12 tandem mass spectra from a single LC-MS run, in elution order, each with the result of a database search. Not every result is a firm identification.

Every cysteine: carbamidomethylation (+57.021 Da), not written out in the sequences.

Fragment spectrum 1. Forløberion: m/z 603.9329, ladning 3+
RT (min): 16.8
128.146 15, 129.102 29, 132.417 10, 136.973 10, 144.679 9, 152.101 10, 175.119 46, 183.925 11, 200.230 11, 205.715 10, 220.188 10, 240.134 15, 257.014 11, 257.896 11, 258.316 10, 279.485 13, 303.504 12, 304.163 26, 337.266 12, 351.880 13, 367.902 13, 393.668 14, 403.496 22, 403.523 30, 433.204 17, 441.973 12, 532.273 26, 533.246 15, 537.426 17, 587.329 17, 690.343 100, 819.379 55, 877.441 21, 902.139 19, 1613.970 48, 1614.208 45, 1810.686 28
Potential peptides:
1) QKNQCM[Oxidation]GQESAVEER (confidence 90%)
PTMs: oxidation on M6
Mass error: -0.7 ppm
Matched intensity: 36%
Cleavages seen: 6 of 14
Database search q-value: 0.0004
Taxon: Schistosoma mansoni
Measured neutral mass: 1808.777 Da
Ions assigned: 690.343 y6 | 819.379 y7 | 175.119 y1 | 304.163 y2 | 532.273 y4 | 433.204 y3 | 240.134 b2-NH3

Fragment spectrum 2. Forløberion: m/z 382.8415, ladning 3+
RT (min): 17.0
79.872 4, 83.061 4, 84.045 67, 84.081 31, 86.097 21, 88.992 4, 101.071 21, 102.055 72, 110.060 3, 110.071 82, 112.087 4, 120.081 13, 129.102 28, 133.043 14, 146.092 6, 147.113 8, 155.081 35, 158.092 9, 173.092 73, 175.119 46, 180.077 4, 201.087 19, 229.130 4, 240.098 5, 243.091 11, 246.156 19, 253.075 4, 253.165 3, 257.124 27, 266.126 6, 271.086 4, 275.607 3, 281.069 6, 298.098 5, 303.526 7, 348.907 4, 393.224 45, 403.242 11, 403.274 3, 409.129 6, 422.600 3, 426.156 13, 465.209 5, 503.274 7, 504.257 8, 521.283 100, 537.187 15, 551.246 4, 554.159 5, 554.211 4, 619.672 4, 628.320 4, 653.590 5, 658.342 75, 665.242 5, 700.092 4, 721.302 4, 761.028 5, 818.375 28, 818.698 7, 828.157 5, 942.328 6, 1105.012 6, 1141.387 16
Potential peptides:
1) AEQCHQFAR (confidence 99%)
PTMs: only the fixed ones
Mass error: -0.8 ppm
Matched intensity: 69%
Cleavages seen: 7 of 8
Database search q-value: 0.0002
Measured neutral mass: 1145.503 Da
Ions assigned: 521.283 y4 | 110.071 immonium H | 658.342 y5 | 173.092 a2 | 102.055 immonium E | 84.045 immonium E-H2O | 175.119 y1 | 393.224 y3 | 818.375 y6 | 101.071 immonium Q | 246.156 y2 | 201.087 b2 | 133.043 immonium C(cam) | 120.081 immonium F | 426.156 QCH internal | 158.092 y1-NH3 | 504.257 y4-NH3 | 503.274 y4-H2O | 266.126 HQ internal | 465.209 y7-NH3++ | 298.098 CH internal | 229.130 y2-NH3 | 112.087 immonium R-NH3 | 554.211 QCHQ internal

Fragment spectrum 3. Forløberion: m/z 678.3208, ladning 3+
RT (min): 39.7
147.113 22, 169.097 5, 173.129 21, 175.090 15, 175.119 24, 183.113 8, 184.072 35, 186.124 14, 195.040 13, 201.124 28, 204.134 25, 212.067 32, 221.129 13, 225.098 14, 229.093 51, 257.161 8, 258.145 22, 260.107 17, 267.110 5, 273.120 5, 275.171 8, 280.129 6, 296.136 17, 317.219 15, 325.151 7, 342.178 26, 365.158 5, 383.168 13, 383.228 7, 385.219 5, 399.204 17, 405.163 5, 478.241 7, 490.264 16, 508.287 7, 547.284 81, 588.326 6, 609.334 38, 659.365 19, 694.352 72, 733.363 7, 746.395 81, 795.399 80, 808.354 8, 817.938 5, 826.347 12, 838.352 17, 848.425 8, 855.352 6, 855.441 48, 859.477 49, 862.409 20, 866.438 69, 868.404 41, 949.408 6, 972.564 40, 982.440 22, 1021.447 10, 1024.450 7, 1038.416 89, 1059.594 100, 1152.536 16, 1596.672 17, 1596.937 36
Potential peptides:
1) NNLFDHGGPSQATFGSQQK (confidence 99%)
PTMs: none
Mass error: +0.3 ppm
Matched intensity: 35%
Cleavages seen: 9 of 18
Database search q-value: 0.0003
Measured neutral mass: 2031.941 Da
Ions assigned: 547.284 y5 | 795.399 y7 | 694.352 y6 | 866.438 y8 | 229.093 b2 | 212.067 b2-NH3 | 342.178 b3 | 147.113 y1 | 258.145 y2-NH3 | 838.352 b8-NH3 | 490.264 y4 | 1021.447 b10-H2O | 257.161 y2-H2O | 275.171 y2 | 848.425 y8-H2O | 325.151 b3-NH3 | 385.219 y3-H2O | 273.120 GSQ internal

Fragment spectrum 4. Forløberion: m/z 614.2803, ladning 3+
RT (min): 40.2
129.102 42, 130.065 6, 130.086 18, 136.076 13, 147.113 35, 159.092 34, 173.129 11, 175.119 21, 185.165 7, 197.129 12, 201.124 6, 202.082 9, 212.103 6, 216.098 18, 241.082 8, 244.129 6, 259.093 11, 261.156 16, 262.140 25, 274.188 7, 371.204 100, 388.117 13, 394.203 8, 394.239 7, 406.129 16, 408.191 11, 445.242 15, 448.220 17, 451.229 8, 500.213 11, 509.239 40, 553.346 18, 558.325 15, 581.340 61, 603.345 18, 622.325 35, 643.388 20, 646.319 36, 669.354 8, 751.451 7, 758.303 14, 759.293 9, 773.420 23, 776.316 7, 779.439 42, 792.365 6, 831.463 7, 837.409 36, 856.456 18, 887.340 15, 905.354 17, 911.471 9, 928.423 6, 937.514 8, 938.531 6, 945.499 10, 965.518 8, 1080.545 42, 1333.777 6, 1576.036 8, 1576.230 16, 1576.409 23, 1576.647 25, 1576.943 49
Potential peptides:
1) QLEEM[Oxidation]EEVSQITM[Oxidation]NK (confidence 99%)
PTMs: oxidation on M5 and oxidation on M13
Mass error: -2.1 ppm
Matched intensity: 32%
Cleavages seen: 8 of 14
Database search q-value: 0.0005
Measured neutral mass: 1839.819 Da
Ions assigned: 129.102 y1-H2O | 509.239 y4 | 837.409 y7 | 147.113 y1 | 622.325 y5 | 773.420 y7-CH4SO | 130.086 y1-NH3 | 905.354 b7 | 406.129 EEM[Oxidation] internal | 261.156 y2 | 445.242 y4-CH4SO | 887.340 b7-H2O | 558.325 y5-CH4SO | 758.303 b6-H2O | 388.117 EEM[Oxidation]-H2O internal | 408.191 y3 | 759.293 b6-NH3 | 776.316 b6 | 244.129 y2-NH3

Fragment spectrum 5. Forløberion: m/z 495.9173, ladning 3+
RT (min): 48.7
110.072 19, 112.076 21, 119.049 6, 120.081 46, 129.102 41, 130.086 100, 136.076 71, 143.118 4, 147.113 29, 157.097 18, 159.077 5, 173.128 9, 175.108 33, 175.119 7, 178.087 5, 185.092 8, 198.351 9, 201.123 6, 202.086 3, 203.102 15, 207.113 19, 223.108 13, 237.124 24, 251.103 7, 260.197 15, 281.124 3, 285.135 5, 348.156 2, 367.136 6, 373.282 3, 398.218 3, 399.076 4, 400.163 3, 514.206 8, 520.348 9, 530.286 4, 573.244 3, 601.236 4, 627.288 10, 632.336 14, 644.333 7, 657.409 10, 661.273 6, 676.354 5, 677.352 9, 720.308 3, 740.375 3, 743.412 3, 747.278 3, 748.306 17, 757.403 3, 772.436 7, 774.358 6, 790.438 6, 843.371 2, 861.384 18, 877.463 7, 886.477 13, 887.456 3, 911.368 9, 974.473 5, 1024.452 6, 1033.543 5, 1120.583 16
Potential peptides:
1) TTYSFNDHFIIK (confidence 99%)
PTMs: none
Mass error: +0.1 ppm
Matched intensity: 62%
Cleavages seen: 10 of 11
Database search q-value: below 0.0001
Measured neutral mass: 1484.730 Da
Ions assigned: 130.086 y1-NH3 | 136.076 immonium Y | 120.081 immonium F | 129.102 y1-H2O | 175.108 a2 | 147.113 y1 | 110.072 immonium H | 1120.583 y9 | 260.197 y2 | 203.102 b2 | 223.108 YS-CO internal | 886.477 y7 | 657.409 y5 | 520.348 y4 | 185.092 b2-H2O | 514.206 FNDH internal | 251.103 YS internal | 772.436 y6 | 367.136 NDH internal | 285.135 HF internal | 1033.543 y8 | 398.218 HFI internal | 400.163 DHF internal | 373.282 y3 | 348.156 b3-H2O

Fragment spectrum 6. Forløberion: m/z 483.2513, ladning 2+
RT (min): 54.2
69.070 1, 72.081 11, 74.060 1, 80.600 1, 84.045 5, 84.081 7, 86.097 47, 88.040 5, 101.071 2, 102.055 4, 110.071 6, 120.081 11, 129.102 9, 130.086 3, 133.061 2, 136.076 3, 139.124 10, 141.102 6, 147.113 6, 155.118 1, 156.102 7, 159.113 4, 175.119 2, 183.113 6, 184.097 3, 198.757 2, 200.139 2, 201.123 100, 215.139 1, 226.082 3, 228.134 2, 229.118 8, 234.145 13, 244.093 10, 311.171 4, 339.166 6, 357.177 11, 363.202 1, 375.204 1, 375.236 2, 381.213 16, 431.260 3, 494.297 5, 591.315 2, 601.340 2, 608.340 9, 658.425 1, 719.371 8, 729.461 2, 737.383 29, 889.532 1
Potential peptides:
1) DIENLFSK (confidence 99%)
PTMs: none
Mass error: +1.5 ppm
Matched intensity: 79%
Cleavages seen: 6 of 7
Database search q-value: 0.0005
Taxon: Schistosoma mansoni
Measured neutral mass: 964.488 Da
Ions assigned: 201.123 a2 | 86.097 immonium L/I | 737.383 y6 | 381.213 y3 | 234.145 y2 | 357.177 IEN internal | 120.081 immonium F | 244.093 EN internal | 129.102 y1-H2O | 608.340 y5 | 229.118 b2 | 719.371 y6-H2O | 84.081 immonium K-NH3 | 147.113 y1 | 339.166 IEN-H2O internal | 88.040 a1 | 84.045 immonium E-H2O | 494.297 y4 | 102.055 immonium E | 226.082 EN-H2O internal | 130.086 y1-NH3 | 228.134 NL internal | 591.315 y5-NH3 | 200.139 NL-CO internal | 375.204 NLF internal | 363.202 y3-H2O

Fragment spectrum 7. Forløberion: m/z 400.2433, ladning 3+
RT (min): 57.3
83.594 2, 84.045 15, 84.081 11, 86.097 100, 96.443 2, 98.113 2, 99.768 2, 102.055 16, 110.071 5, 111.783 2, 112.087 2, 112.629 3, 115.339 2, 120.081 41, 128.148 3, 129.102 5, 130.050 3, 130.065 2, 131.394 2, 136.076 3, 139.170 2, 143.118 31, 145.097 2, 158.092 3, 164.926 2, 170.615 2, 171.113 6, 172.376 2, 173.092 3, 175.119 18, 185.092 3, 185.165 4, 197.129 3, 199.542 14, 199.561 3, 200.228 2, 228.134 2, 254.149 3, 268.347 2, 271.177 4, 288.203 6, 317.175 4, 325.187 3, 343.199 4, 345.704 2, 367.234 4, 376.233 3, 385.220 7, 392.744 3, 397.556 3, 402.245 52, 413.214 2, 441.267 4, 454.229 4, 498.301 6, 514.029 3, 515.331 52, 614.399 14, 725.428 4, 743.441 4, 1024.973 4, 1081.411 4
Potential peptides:
1) LGITAEVINLR (confidence 99%)
PTMs: none
Mass error: -0.0 ppm
Matched intensity: 68%
Cleavages seen: 7 of 10
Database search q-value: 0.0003
Taxon: Schistosoma mansoni
Measured neutral mass: 1197.708 Da
Ions assigned: 86.097 immonium L/I | 402.245 y3 | 515.331 y4 | 143.118 a2 | 175.119 y1 | 102.055 immonium E | 84.045 immonium E-H2O | 614.399 y5 | 385.220 y3-NH3 | 288.203 y2 | 498.301 y4-NH3 | 171.113 b2 | 343.199 GITA internal | 271.177 y2-NH3 | 725.428 y6-H2O | 743.441 y6 | 367.234 b4-H2O | 158.092 y1-NH3 | 173.092 TA internal | 112.087 immonium R-NH3 | 228.134 IN internal | 145.097 TA-CO internal

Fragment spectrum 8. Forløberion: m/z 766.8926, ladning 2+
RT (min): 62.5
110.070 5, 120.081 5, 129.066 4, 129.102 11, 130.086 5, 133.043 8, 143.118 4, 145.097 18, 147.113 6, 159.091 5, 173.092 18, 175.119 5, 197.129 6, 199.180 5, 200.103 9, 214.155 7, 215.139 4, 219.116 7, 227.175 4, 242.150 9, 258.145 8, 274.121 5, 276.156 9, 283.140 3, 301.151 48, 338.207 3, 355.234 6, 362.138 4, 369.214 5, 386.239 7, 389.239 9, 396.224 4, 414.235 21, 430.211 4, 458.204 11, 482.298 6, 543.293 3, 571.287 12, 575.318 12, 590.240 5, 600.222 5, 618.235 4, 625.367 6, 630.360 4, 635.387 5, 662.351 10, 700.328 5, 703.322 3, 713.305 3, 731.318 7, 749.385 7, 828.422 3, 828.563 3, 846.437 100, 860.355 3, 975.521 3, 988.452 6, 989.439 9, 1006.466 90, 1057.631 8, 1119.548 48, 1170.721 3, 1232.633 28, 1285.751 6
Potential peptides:
1) TAQLLCPSSWIEK (confidence 99%)
PTMs: only the fixed ones
Mass error: +0.1 ppm
Matched intensity: 81%
Cleavages seen: 11 of 12
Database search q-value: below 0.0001
Taxon: Schistosoma mansoni
Measured neutral mass: 1531.771 Da
Ions assigned: 846.437 y7 | 1006.466 y8 | 1119.548 y9 | 301.151 b3 | 1232.633 y10 | 414.235 b4 | 173.092 b2 | 145.097 a2 | 571.287 PSSWI internal | 575.318 y4 | 458.204 LCPS internal | 129.102 y1-H2O | 662.351 y5 | 989.439 y8-NH3 | 389.239 y3 | 200.103 AQ internal | 276.156 y2 | 242.150 QL internal | 258.145 y2-H2O | 133.043 immonium C(cam) | 214.155 QL-CO internal | 749.385 y6 | 386.239 a4 | 988.452 y8-H2O | 355.234 QLL internal | 147.113 y1 | 274.121 LC internal | 130.086 y1-NH3 | 159.091 immonium W | 700.328 PSSWIE internal | 199.180 LL-CO internal | 227.175 LL internal | 396.224 b4-H2O | 828.422 y7-H2O | 283.140 b3-H2O

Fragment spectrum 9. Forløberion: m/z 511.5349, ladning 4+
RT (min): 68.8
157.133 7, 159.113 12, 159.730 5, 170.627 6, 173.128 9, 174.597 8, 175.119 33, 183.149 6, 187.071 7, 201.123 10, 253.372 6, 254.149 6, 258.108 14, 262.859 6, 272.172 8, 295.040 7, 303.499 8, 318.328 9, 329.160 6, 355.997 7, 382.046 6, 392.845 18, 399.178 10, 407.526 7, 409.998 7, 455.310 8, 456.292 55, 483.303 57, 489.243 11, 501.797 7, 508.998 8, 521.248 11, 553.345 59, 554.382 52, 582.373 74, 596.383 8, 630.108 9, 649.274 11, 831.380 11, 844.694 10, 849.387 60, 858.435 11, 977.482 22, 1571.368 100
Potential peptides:
1) VRLNVLADALKSICNAER picked at isotope +1 (confidence 80%)
Measured neutral mass: 2042.110 Da (M+1 peak)
Ions assigned: 582.373 b5 | 849.387 y7 | 483.303 b4 | 175.119 y1 | 977.482 y8 | 258.108 ADA internal | 649.274 y5 | 831.380 y7-H2O | 489.243 y4 | 455.310 a4

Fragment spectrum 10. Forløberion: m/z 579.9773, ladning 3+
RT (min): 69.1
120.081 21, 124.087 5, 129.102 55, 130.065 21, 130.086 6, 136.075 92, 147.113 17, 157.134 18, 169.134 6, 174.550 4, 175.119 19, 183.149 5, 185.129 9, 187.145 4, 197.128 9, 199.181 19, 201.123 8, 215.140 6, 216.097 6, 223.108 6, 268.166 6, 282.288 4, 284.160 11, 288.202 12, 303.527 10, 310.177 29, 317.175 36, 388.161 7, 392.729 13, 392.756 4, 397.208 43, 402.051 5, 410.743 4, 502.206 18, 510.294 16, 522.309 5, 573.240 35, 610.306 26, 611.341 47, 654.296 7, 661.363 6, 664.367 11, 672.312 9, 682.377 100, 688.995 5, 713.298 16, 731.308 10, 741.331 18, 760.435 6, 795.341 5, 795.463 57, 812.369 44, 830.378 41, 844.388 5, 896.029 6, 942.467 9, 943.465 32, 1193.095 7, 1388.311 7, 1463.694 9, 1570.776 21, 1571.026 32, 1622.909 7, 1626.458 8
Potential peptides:
1) SYHNAVSALLATLSYK (confidence 99%)
PTMs: none
Mass error: +0.2 ppm
Matched intensity: 65%
Cleavages seen: 12 of 15
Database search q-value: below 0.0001
Measured neutral mass: 1736.910 Da
Ions assigned: 682.377 y6 | 136.075 immonium Y | 795.463 y7 | 129.102 y1-H2O | 611.341 y5 | 812.369 b8-H2O | 397.208 y3 | 830.378 b8 | 573.240 b5 | 943.465 b9 | 310.177 y2 | 741.331 b7-H2O | 157.134 AL-CO internal | 502.206 b4 | 147.113 y1 | 510.294 y4 | 664.367 y6-H2O | 672.312 b6 | 197.128 TL-H2O internal | 185.129 AL internal | 201.123 LS internal | 388.161 b3 | 654.296 b6-H2O | 130.086 y1-NH3 | 223.108 a2 | 215.140 TL internal | 187.145 TL-CO internal

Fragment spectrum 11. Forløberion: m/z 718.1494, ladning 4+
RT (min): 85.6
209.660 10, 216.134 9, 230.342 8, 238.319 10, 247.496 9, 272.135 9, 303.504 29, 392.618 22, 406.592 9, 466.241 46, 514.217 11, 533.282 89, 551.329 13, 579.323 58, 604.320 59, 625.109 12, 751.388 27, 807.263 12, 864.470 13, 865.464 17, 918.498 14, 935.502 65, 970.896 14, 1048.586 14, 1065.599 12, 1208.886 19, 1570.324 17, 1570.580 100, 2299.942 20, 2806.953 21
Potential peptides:
1) SQIHIPELFNAGVSLSKLALFAGPFGR (confidence 90%)
PTMs: none
Mass error: +1.2 ppm
Matched intensity: 53%
Cleavages seen: 9 of 26
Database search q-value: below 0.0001
Taxon: Schistosoma mansoni
Measured neutral mass: 2868.568 Da
Ions assigned: 533.282 y5 | 935.502 y9 | 604.320 y6 | 579.323 b5 | 466.241 b4 | 751.388 y7 | 1048.586 y10 | 918.498 b8 | 864.470 y8 | 551.329 a5 | 216.134 SK internal

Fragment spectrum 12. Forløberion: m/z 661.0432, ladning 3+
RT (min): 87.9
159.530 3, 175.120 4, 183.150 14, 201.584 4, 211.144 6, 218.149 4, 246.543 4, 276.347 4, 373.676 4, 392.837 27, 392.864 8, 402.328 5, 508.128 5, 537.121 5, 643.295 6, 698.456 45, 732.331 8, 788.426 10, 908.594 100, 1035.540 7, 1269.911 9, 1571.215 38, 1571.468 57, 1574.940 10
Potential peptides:
1) MADAPVFLEVPIPLLTVR (confidence 60%)
Measured neutral mass: 1980.108 Da
Ions assigned: 908.594 y8 | 698.456 y6 | 183.150 PI-CO internal | 1574.940 y14-H2O | 732.331 b7 | 211.144 PI internal | 175.120 y1

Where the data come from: The biological source of the sample is Schistosoma mansoni. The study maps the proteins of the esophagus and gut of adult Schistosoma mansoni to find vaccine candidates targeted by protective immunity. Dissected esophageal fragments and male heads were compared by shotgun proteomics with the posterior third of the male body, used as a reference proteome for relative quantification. Conditions of this sample: material: esophageal fragment; time: adult, 45 days after mouse infection. Proteolysis was carried out with trypsin.